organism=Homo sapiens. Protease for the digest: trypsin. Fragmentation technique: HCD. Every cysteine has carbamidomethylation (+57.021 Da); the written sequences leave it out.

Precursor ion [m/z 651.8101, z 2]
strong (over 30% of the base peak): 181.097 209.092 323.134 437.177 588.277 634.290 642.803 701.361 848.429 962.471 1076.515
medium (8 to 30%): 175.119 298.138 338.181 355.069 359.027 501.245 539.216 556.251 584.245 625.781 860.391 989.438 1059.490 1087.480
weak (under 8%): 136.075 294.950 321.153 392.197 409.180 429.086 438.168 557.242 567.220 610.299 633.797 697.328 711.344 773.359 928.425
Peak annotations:
- 136.075: Imm-Y
- 175.119: y1
- 209.092: b2-H2O
- 321.153: y2-NH3
- 323.134: b3-H2O
- 338.181: y2
- 437.177: b4-H2O
- 501.245: y3
- 584.245: b5-H2O
- 588.277: y4
- 642.803: precursor-H2O 2+
- 697.328: b6-H2O
- 701.361: y5
- 848.429: y6
- 962.471: y7
- 1059.490: y8-NH3
- 1076.515: y8
Shortlist: {"(+42.01)-SPNNFLSYYR": "firm"}
Mods: acetylation on the N-terminus
Formula: C60H83N15O18
Calculated monoisotopic mass: 1301.6041 Da
Precursor mass error: +1.2 ppm
Cleavages seen: 8 of 9
Source protein: G1/S-specific cyclin-D1 (CCND1, P24385)
Location: 219-228
Taxon: Homo sapiens
Measured neutral mass: 1301.606 Da
Stretches of unproven order: S1-P2